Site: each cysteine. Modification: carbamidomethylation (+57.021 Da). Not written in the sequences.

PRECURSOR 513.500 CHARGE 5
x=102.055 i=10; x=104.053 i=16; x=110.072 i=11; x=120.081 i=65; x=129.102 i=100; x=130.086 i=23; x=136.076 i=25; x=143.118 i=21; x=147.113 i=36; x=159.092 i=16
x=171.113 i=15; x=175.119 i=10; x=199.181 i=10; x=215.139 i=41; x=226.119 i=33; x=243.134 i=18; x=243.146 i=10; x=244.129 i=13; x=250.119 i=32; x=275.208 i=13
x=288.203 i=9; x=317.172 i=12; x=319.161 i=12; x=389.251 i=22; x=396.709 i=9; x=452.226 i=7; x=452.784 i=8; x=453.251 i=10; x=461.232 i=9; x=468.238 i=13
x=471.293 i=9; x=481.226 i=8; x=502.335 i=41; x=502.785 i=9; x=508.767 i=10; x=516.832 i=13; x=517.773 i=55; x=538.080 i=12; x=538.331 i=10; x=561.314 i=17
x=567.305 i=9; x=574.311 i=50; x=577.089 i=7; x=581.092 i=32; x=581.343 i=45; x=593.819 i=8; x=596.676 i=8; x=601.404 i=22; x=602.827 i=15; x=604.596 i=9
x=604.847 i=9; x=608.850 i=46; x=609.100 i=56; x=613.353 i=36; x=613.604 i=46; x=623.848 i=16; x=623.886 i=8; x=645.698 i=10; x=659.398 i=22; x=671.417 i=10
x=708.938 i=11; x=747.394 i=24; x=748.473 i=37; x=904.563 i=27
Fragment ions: y1 (147.11); y2 (275.21); y3 (389.25); y4 (502.34); y5 (601.40); y6 (748.47); y8 (904.56); y8²⁺ (452.78); y9²⁺ (516.83); y11²⁺ (623.89); y12²⁺ (659.40); y13²⁺ (708.94); y19³⁺ (671.42); b2 (243.13); b9²⁺ (468.24); b10²⁺ (517.77); b11²⁺ (574.31); b12²⁺ (623.85); y1-H2O (129.10); y1-NH3 (130.09); b10-H2O²⁺ (508.77); a2 (215.14); internal VA-CO (143.12); internal VA (171.11); internal NK (243.15); internal DK (244.13); E immonium (102.06); H immonium (110.07); F immonium (120.08)
Putative IDs:
  IEGDHGARVVLVAVDKGVFVLNKK (prob. 99%)
Modifications: none; Elemental formula: C116H195N33O32; Calculated monoisotopic mass: 2562.4646 Da; Protein match: Complement C3 (C3, P01024); Position in protein: 585-608; Organism: Homo sapiens; Observed mass: 2562.464 Da; Stretches of unproven order: I1-E2, G3-H5, G6-V9, V14-D15, G17-V18

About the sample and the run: The biological material was derived from Homo sapiens. For digestion, trypsin was used. Peptides were fragmented with HCD.